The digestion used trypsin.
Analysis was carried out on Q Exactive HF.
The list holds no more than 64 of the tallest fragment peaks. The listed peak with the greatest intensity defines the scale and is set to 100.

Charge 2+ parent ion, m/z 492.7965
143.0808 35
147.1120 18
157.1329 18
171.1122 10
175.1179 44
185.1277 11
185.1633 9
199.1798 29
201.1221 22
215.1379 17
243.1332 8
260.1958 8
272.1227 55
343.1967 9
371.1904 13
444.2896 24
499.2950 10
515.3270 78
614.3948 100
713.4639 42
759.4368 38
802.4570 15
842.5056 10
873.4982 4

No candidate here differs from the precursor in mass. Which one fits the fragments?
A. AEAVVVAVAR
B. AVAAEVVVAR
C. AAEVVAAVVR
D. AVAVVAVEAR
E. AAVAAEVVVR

Option C: AAEVVAAVVR.

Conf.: almost certain
Fragment assignments:
ion	m/z
b2+	143.0808
int. VA	171.1122
y1+	175.1179
b3+	272.1227
a4+	343.1967
b4+	371.1904
y4+	444.2896
y5+	515.3270
y6+	614.3948
y7+	713.4639
y8+	842.5056